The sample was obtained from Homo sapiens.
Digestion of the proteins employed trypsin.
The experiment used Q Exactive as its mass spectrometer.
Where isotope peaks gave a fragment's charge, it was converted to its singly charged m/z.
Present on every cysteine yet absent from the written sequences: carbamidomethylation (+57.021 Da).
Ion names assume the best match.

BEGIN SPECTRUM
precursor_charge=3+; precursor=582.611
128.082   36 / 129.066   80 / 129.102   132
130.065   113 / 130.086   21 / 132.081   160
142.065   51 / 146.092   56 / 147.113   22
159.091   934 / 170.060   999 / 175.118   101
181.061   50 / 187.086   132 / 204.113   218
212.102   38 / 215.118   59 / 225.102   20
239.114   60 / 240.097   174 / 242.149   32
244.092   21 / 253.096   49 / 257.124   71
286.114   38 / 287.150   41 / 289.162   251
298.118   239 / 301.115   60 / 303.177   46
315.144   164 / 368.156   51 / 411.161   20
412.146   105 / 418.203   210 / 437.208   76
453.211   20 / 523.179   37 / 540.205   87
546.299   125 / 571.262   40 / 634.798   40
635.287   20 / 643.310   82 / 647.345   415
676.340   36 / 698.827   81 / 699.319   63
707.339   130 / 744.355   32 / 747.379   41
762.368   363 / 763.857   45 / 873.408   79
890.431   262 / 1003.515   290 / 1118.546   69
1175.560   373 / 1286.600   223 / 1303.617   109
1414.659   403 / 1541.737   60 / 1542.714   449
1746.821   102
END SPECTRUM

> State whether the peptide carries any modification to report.
No, nothing to report.

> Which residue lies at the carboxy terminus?
R, that is, arginine.

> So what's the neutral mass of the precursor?
Computed: 1744.811 Da. Method: (m/z − 1.00728) × 3.

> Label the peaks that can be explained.
159.091 [imm(W)], 175.118 [y1], 242.149 [int LQ], 244.092 [int QD], 257.124 [int QQ], 287.150 [a2], 289.162 [y2], 298.118 [b2-NH3], 301.115 [int QGD], 315.144 [b2], 418.203 [y3], 437.208 [y7-NH3++], 546.299 [y4], 571.262 [b4], 643.310 [y11-H2O++], 647.345 [y5], 707.339 [y12-H2O++], 744.355 [y6-H2O], 762.368 [y6], 873.408 [y7-NH3], 890.431 [y7], 1003.515 [y8], 1118.546 [y9], 1175.560 [y10], 1286.600 [y11-NH3], 1303.617 [y11], 1414.659 [y12-NH3], 1541.737 [y13-H2O], 1542.714 [y13-NH3]

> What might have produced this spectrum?
- WQQQGDLQDTKENR: very strong

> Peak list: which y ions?
y1, y2, y3, y4, y5, y6, y7, y8, y9, y10 and y11.